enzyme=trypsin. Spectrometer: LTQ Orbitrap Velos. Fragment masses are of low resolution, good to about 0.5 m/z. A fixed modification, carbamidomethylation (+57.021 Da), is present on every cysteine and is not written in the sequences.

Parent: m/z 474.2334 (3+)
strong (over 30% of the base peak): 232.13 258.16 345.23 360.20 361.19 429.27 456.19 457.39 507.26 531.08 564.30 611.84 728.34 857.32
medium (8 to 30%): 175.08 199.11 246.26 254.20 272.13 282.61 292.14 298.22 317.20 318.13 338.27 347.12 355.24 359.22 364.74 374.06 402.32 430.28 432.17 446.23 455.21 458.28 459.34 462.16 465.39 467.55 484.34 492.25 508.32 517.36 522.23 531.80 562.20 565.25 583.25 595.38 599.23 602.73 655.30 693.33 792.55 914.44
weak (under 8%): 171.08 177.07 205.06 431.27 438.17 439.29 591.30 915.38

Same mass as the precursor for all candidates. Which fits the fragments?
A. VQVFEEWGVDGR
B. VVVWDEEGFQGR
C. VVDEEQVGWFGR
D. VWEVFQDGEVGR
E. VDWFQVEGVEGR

B, that is, VVVWDEEGFQGR. Matches among the b and y ions: 5 for A, 18 for B, 6 for C, 3 for D and 4 for E.

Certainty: 0.99
Labelled peaks:
mz,ion
175.08,y1+ +R
232.13,y2+ +G
360.20,y3+ +Q
507.26,y4+ +F
254.20,y4++
564.30,y5+ +G
282.61,y5++
693.33,y6+ +E
347.12,y6++
562.20,y9++ +WDE
611.84,y10++ +V
199.11,b2+ +VV
298.22,b3+ +V
484.34,b4+ +W
599.23,b5+ +D
728.34,b6+ +E
364.74,b6++
857.32,b7+ +E
429.27,b7++
914.44,b8+ +G
531.08,b9++ +F
595.38,b10++ +Q
522.23,b9-H2O++
171.08,a2+
565.25,y5+ isotope
915.38,b8+ isotope